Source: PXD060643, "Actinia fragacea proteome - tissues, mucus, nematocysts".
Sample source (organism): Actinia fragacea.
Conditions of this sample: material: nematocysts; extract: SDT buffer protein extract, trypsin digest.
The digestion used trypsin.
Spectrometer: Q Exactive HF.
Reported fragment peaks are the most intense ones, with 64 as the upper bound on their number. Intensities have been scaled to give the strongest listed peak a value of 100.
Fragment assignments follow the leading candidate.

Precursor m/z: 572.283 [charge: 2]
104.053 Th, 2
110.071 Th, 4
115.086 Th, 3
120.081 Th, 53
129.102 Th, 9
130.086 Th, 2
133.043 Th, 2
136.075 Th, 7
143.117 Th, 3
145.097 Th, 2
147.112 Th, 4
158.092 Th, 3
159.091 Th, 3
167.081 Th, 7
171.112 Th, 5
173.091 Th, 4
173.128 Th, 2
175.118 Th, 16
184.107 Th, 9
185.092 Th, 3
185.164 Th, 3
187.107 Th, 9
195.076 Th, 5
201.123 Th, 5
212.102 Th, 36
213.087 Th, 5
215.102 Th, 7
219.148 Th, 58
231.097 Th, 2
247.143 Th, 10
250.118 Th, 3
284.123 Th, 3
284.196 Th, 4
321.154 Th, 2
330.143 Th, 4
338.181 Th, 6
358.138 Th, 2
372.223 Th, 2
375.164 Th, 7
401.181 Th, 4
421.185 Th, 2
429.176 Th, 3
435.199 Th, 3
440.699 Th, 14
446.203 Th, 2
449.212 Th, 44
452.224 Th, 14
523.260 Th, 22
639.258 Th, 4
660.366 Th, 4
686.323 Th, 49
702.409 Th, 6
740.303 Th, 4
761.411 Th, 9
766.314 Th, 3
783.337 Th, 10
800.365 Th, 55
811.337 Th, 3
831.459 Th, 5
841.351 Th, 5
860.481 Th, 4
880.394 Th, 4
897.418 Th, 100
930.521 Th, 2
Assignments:
175.12 → y1 +R
338.18 → y2 +Y
452.22 → y3 +N
523.26 → y4 +A
686.32 → y5 +Y
800.37 → y6 +N
897.42 → y7 +P
449.21 → y7++
247.14 → b2 +FV
158.09 → y1-NH3
321.15 → y2-NH3
435.20 → y3-NH3
783.34 → y6-NH3
880.39 → y7-NH3
440.70 → y7-NH3++
219.15 → a2
184.11 → internal PN-CO
212.10 → internal PN
375.16 → internal PNY
446.20 → internal PNYA
120.08 → imm F
136.08 → imm Y
Best hit: FVPNYANYR
Reliability: 0.99
Mods: none
Elemental formula: C54H74N14O14
Theoretical neutral mass: 1142.5509 Da
Share of listed intensity explained: 76%
Backbone bonds with an ion: 7 of 8
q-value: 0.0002
From protein: Tauropine dehydrogenase-like (LOC116298754, A0A6P8IBZ7)
Position in protein: 323-331
Stretches of unproven order: F1-V2